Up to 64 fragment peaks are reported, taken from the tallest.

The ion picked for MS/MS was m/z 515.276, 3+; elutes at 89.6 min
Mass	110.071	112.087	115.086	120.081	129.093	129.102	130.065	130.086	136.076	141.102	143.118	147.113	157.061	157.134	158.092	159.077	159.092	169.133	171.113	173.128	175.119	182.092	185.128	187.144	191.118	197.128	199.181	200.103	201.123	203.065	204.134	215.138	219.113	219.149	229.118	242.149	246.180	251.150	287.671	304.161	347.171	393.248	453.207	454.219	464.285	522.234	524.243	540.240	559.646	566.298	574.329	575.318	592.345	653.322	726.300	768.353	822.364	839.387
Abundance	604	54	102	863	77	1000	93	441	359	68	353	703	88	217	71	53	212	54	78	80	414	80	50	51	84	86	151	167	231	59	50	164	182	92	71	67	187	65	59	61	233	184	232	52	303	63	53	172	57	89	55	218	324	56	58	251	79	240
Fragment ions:
| m/z | ion |
|---|---|
| 147.11 | y1 |
| 246.18 | y2 |
| 393.25 | y3 |
| 197.13 | y3++ |
| 464.29 | y4 |
| 592.35 | y5 |
| 203.07 | b2 |
| 453.21 | b4 |
| 540.24 | b5 |
| 653.32 | b6 |
| 768.35 | b7 |
| 839.39 | b8 |
| 129.10 | y1-H2O |
| 130.09 | y1-NH3 |
| 575.32 | y5-NH3 |
| 522.23 | b5-H2O |
| 157.13 | AL-CO internal |
| 173.13 | SL-CO internal |
| 185.13 | AL internal |
| 191.12 | AF-CO internal |
| 200.10 | QA internal |
| 201.12 | SL internal |
| 219.11 | AF internal |
| 229.12 | DL internal |
| 242.15 | LQ internal |
| 251.15 | LH internal |
| 347.17 | QAF internal |
| 110.07 | imm(H) |
| 120.08 | imm(F) |
Assignment: SDLHSLDALQAFVK
How sure: 99%
Modified residues: none
Molecular formula: C69H110N18O22
Organism: Phaeocystis antarctica
Neutral mass: 1542.806 Da
Residues the ladder does not order: S1-D2, L3-H4

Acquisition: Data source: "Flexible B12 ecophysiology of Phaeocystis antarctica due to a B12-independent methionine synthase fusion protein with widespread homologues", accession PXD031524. The sample analysed here came from Phaeocystis antarctica. Proteins were subjected to digestion with trypsin. The mass spectrometer was Q Exactive.